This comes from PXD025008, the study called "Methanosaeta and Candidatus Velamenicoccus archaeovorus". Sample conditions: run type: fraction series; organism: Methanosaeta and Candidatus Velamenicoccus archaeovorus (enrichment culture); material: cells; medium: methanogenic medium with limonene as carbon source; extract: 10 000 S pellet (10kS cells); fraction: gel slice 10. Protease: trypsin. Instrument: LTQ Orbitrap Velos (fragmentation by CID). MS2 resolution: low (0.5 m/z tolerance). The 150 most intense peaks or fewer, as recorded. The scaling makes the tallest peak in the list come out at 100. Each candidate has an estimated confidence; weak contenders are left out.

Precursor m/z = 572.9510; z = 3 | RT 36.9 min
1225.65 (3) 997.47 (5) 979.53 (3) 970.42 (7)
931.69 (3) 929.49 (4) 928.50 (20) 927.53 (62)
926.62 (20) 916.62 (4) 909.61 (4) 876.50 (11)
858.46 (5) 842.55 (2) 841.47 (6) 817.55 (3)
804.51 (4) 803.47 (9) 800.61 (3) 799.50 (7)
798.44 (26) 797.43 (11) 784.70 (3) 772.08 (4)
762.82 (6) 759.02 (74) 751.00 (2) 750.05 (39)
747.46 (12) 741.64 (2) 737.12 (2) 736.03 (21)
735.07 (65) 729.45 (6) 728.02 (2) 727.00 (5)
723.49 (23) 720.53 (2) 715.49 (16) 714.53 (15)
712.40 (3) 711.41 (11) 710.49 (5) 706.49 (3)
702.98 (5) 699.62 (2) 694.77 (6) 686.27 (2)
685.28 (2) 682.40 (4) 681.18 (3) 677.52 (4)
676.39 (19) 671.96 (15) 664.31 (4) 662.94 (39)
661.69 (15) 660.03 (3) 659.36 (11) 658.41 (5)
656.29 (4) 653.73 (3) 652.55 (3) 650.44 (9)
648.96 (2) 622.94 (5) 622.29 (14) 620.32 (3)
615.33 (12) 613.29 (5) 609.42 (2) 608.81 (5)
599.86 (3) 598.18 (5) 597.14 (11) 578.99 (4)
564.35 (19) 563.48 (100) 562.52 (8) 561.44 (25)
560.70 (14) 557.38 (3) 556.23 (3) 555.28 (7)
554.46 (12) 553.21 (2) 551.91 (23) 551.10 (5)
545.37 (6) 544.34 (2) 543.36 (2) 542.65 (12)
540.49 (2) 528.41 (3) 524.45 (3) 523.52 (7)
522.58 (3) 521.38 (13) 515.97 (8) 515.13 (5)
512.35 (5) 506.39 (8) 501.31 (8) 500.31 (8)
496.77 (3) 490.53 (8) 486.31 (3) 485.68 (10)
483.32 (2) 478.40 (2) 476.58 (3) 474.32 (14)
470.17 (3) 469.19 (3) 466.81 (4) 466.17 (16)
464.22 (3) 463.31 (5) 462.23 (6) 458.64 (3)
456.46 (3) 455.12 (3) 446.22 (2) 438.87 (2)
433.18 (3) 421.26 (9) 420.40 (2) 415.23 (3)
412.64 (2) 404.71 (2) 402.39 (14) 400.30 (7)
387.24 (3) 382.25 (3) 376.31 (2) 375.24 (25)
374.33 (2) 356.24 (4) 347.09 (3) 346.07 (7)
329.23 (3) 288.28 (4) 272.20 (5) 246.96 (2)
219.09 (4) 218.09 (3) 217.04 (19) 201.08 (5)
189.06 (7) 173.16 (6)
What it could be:
#1 SLAGATNPEEADSVSIR (secure)
Modifications: none
Calculated monoisotopic mass: 1715.8326 Da
Precursor mass error: -0.8 ppm
Cleavages seen: 12 of 16
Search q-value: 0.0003
Precursor neutral mass: 1715.831 Da
Peak labels:
759.02: y15++
662.94: b14-H2O++
750.05: y15-H2O++
561.44: y5
375.24: y3
551.91: y10++
723.49: y14++
676.39: y6
715.49: b15++
671.96: b14++
714.53: y14-H2O++
622.29: b13++
474.32: y4
521.38: b11++
747.46: y7
615.33: b7
659.36: y12++ or y6-NH3
876.50: y8
485.68: b10++
650.44: y12-H2O++
421.26: b9++
562.52: y5 isotope
970.42: b10
400.30: b5
841.47: b9
272.20: b3
201.08: b2
677.52: y6 isotope
288.28: y2
329.23: b4
376.31: y3 isotope
842.55: b9 isotope